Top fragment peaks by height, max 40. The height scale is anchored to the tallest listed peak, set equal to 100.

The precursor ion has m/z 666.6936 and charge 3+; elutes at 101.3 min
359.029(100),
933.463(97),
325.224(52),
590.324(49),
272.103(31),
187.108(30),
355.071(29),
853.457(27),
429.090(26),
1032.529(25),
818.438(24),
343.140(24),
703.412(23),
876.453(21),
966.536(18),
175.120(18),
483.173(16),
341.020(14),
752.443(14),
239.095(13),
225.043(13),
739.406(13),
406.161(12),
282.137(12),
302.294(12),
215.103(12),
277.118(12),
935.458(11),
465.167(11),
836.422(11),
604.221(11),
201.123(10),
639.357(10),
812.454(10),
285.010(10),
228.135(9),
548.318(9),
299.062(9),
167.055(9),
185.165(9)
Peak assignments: y1 (175.120), y5 (590.324), y6 (703.412), y7 (818.438), y8 (933.463), y9 (1032.529), b2 (215.103), b6 (739.406), b7 (853.457), b8 (966.536), b7-NH3 (836.422), a2 (187.108), LS internal (201.123), LN internal (228.135), VKP internal (325.224)
Candidates, best first: {"DVKPWLNLVDDLSNLTR": "99%"}
Modifications: none; Molecular formula: C89H144N24O28; Theoretical neutral mass: 1997.0582 Da; Mass error: +0.4 ppm; Matched intensity: 48%; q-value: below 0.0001; Source protein: Mx2, Mx-like dynamin-related GTPase (Mx2, D8LCF6); Residues: 35-51; Organism: Ectocarpus siliculosus

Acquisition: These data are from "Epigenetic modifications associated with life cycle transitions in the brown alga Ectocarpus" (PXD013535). Taxon: Ectocarpus siliculosus. The sample: strain: Ec32; material: histones from isolated nuclei; extract: acid-extracted histones, SDS-PAGE gel band, protease digest. The peptides come from proteins digested with trypsin. Acquisition details: instrument Q Exactive HF-X, fragmentation HCD.